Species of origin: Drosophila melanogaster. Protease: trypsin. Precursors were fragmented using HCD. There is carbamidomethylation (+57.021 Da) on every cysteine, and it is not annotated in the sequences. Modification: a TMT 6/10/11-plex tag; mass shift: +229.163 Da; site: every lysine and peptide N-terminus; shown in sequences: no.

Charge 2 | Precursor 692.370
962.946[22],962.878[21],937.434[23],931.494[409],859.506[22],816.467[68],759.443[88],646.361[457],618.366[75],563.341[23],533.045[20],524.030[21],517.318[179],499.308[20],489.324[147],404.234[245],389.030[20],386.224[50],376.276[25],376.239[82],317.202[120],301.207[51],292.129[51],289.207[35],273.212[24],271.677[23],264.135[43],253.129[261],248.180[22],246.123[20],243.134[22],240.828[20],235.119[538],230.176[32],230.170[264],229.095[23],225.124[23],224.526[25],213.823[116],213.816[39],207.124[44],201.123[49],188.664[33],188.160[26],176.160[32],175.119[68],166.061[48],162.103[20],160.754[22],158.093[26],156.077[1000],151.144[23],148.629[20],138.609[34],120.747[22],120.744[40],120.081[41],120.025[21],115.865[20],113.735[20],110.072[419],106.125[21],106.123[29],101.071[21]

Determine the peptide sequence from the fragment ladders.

The precursor ion (m/z 692.370, charge 2+) has a neutral mass of 1382.725 Da.

b-ion ladder, read starting at the N-terminus, from a single proton (1.007):
b1 317.202: +316.195 = S with the terminal +229.16
b2 404.234: +87.032 = S
b3 517.318: +113.084 = L/I
b4 646.361: +129.043 = E
b5 759.443: +113.082 = L/I
b6 816.467: +57.024 = G
b7 931.494: +115.027 = D
Taking water and the last b ion from MH+ leaves 434.23 = residues left unassigned

Partial sequence: SSLELGD(434.23 Da). Leu and Ile weigh the same, so both are written L.

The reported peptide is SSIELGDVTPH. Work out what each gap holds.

434.23 Da is VTPH, whose residues add up to 434.228.
Calculated mass 1382.724 Da; observed 1382.725 Da.

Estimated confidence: firm, 99%
Assigned peaks: 110.072 is H immonium, 156.077 is y1, 201.123 is int. SI, 225.124 is int. IE-H2O, 230.170 is intact tag, 235.119 is y2-H2O, 243.134 is int. IE, 253.129 is y2, 289.207 is a1, 317.202 is b1, 376.239 is a2, 386.224 is b2-H2O, 404.234 is b2, 489.324 is a3, 499.308 is b3-H2O, 517.318 is b3, 618.366 is a4, 646.361 is b4, 759.443 is b5, 816.467 is b6, 931.494 is b7